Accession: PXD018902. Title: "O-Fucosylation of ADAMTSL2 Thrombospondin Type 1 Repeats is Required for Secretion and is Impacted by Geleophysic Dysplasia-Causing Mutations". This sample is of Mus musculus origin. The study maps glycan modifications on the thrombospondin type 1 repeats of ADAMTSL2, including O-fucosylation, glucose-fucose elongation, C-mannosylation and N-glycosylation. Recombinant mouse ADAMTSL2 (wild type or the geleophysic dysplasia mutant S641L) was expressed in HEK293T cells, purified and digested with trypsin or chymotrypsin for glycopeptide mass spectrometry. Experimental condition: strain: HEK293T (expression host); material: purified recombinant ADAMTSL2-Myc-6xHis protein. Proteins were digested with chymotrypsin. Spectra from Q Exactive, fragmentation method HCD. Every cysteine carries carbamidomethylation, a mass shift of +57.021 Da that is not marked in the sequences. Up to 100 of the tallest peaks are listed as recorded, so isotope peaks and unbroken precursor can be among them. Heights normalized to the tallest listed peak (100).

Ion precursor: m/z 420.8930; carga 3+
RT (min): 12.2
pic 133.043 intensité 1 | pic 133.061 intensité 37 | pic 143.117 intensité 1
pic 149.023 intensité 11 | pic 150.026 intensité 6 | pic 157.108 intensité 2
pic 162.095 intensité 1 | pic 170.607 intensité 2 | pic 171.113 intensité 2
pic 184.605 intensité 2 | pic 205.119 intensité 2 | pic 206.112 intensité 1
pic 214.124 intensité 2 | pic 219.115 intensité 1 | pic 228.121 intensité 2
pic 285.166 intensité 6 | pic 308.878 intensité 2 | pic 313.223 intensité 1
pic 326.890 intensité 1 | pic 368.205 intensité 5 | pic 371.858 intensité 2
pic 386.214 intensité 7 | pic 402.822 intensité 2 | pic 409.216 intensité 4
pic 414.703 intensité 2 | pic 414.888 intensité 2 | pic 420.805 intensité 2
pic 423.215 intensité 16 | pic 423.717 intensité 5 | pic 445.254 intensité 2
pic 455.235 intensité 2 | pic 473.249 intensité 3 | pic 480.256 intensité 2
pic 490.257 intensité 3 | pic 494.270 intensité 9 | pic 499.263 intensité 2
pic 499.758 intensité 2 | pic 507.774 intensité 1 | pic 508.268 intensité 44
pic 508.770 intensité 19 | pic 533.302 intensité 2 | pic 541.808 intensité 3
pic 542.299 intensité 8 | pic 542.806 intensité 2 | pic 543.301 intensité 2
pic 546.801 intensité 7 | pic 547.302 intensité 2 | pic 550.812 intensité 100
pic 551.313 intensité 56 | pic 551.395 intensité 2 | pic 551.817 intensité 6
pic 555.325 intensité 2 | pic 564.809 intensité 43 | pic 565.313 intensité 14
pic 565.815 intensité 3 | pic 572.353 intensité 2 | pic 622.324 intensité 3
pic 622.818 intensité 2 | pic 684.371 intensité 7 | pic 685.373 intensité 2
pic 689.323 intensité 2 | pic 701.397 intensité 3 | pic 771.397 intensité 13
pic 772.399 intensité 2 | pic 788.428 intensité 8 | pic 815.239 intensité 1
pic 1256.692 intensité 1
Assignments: 133.061 y1 +N; 572.353 y5; 701.397 y6 +E; 788.428 y7 +S; 285.166 b2 +RQ; 386.214 b3 +T; 473.249 b4 +S; 689.323 b6 +SE; 423.215 b7++ +R; 508.268 b9++ +LG; 564.809 b10++ +L; 555.325 y5-NH3; 684.371 y6-NH3; 771.397 y7-NH3; 368.205 b3-H2O; 184.605 b3-H2O++; 455.235 b4-H2O; 228.121 b4-H2O++; 414.703 b7-NH3++; 499.263 b9-H2O++; 499.758 b9-NH3++; 445.254 a4; 414.888 parent-H2O+++; 143.117 LG-CO internal; 171.113 LG internal; 423.717 b7++ M+1; 508.770 b9++ M+1; 565.313 b10++ M+1; 565.815 b10++ M+2; 685.373 y6-NH3 M+1; 772.399 y7-NH3 M+1
Rank 1: RQTSSERLGLN
Estimated probability: 99%
Formula: C50H89N19O19
Precursor error: -0.8 ppm
Protein: ADAMTS-like protein 2 (Adamtsl2, Q7TSK7)
Organism: Mus musculus